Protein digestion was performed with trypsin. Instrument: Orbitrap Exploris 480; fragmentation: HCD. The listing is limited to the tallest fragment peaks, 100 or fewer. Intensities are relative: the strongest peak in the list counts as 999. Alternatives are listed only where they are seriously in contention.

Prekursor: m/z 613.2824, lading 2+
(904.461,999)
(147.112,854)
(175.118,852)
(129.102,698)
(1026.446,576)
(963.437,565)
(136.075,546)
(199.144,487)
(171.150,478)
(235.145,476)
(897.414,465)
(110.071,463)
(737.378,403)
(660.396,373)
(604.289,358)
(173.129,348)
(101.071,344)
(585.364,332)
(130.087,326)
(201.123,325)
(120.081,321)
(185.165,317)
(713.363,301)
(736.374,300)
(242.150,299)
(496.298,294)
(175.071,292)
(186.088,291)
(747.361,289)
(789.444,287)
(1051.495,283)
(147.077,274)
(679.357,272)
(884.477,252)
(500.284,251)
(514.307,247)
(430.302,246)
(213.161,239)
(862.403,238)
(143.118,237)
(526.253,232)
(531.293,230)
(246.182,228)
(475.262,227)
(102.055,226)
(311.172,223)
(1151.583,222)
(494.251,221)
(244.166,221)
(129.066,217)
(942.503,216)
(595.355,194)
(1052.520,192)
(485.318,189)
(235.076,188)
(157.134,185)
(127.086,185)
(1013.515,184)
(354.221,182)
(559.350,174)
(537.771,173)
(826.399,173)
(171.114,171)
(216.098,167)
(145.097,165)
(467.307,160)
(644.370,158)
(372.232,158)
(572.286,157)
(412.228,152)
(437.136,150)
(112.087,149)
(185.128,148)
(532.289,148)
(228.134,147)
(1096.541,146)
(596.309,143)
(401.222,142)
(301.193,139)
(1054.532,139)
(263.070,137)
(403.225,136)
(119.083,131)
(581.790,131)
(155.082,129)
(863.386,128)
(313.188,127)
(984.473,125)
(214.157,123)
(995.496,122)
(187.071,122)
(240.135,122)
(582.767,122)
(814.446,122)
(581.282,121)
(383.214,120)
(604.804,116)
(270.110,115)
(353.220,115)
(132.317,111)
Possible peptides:
* SSM[+15.9949]DETEALVK	high, 99%
PTMs: oxidation on M3 | Chemical formula: C49H84N12O22S | Calculated monoisotopic mass: 1224.5544 Da | Error: -3.4 ppm | Explained intensity: 25% | Stretches of unproven order: A8-L9
Ions assigned:
imm. E: 102.055
y1-H2O: 129.102
y1-NH3: 130.087
a2: 147.077
y1: 147.112
b2: 175.071
y2: 246.182
y4: 430.302
b4: 437.136
y9-CH4SO++: 494.251
y9++: 526.253
y5: 559.350
prec-CH4SO++: 581.282
prec-H2O++: 604.289
y6: 660.396
y7: 789.444
y8: 904.461
y9: 1051.495